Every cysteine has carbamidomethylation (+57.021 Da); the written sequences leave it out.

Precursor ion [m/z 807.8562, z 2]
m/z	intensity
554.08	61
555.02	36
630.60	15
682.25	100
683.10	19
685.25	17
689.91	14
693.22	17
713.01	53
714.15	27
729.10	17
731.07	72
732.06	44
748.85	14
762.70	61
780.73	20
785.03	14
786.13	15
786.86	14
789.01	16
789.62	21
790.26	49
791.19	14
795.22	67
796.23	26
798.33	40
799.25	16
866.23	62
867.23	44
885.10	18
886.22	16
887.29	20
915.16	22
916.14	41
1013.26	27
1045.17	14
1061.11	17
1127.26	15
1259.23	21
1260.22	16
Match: EDQDNFAIQSYER
Match probability: 0.99
Other possibilities: none
Monoisotopic mass: 1613.6958 Da
Matched intensity: 47%
Bond coverage: 6 of 12
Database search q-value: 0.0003
Source protein: Acetyl-CoA C-acetyltransferase (KP509_21G051500, A0A8T2SBC1)
Taxon: Ceratopteris richardii
Precursor neutral mass: 1613.698 Da
Peak assignments:
| m/z | ion |
|---|---|
| 554.08 | y4 |
| 682.25 | y5 |
| 683.10 | y5 isotope |
| 731.07 | b6-H2O |
| 732.06 | b6-H2O isotope |
| 795.22 | y6 |
| 796.23 | y6 isotope |
| 866.23 | y7 |
| 867.23 | y7 isotope |
| 915.16 | b8-H2O |
| 1013.26 | y8 |
| 1061.11 | b9 |
| 1127.26 | y9 |

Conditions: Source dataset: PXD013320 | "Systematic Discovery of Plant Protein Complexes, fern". The sample was prepared from Ceratopteris richardii. Sample conditions: run type: fraction series; material: frond extract; extract: native extract, size exclusion chromatography. Digestion: trypsin. Mass spectrometer used: Orbitrap Fusion. Fragments were measured at unit resolution, so match them within 0.5 m/z.